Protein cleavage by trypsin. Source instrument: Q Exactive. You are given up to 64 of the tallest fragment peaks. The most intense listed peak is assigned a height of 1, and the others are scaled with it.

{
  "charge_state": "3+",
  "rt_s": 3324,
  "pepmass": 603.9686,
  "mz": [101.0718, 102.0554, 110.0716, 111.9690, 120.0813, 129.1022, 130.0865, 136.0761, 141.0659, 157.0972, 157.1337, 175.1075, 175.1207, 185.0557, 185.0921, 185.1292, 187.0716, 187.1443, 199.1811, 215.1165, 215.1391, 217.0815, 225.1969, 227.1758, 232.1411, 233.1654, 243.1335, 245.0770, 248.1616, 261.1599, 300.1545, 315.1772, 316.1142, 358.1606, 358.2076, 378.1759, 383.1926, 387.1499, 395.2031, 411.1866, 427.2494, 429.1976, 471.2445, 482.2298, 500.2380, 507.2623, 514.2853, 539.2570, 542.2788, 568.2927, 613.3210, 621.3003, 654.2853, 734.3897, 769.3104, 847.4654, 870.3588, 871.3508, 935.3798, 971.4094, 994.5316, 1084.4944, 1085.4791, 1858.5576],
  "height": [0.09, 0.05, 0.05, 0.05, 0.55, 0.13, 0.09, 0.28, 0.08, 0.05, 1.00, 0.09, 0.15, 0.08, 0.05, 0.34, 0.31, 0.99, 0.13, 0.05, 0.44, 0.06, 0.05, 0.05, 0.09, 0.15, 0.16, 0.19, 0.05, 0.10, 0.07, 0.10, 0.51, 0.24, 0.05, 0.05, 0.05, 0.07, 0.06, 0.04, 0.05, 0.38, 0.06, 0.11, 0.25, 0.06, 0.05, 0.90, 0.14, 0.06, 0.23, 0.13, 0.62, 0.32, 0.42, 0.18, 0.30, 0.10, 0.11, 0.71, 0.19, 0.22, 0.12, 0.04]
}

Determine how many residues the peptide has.
Its length is 17 residues.

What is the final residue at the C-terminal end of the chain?
Arginine [R].

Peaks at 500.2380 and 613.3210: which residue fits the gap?
The residue matching the gap of 113.0830 is leucine or isoleucine (L/I), residue mass 113.0841.

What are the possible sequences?
AIADELIITTDDGSYGR
How sure: 99%

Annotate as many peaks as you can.
157.13 → a2
187.14 → int(IT-CO)
539.26 → y5
971.41 → y9
654.29 → y6
316.11 → int(ADE)
215.14 → int(IT)
769.31 → y7
429.20 → int(IADE)
185.13 → b2
187.07 → int(AD)
870.36 → y8
136.08 → immonium Y
500.24 → b5
358.16 → int(DEL)
613.32 → b6
1084.49 → y10
245.08 → int(DE)
243.13 → int(EL)
175.12 → y1
199.18 → int(LI-CO)
482.23 → y4
232.14 → y2
300.15 → int(IAD)
471.24 → int(DELI)
217.08 → int(TD)
395.20 → y3
102.06 → immonium E
378.18 → y3-NH3
215.12 → y2-NH3
227.18 → int(LI)